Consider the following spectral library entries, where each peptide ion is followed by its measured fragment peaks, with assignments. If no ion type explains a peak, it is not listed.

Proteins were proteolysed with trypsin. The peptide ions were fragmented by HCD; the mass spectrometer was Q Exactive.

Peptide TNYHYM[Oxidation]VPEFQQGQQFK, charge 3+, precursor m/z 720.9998
110.0712;21 = H immonium
120.0808;100 = F immonium
129.1018;32 = y1-18
130.0858;19 = y1-17
136.0755;33 = Y immonium
147.1124;26 = y1
186.0873;15 = QG internal
199.1076;33 = PE-28 internal
227.1021;61 = PE internal
276.1343;24 = FQ internal
294.1806;27 = y2
301.1282;13 = YH internal
314.1443;20 = QQG internal
374.1698;16 = PEF internal
405.2133;18 = y3-17
488.2261;15 = a4
516.2207;25 = b4
607.3195;71 = y5
679.2844;30 = b5
718.3540;34 = y6-17
735.3848;38 = y6
826.3177;69 = b6
846.4025;37 = y7-17
863.4278;15 = y7
897.3914;21 = a7
925.3862;74 = b7
1010.5060;31 = y8
1151.4738;21 = b9
Confidence in the match: 99%

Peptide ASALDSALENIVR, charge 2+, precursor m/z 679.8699
131.0818;17 = a2
141.0655;23 = b2-18
157.1336;30 = AL-28 internal
159.0765;26 = b2
175.1191;60 = y1
185.1284;25 = AL internal
212.1023;100 = b3-18
230.1132;50 = b3
501.3135;23 = y4
630.3544;44 = y5
743.4384;57 = y6
814.4710;45 = y7
901.5150;82 = y8
1016.5366;97 = y9
1129.6084;20 = y10
Confidence in the match: 99%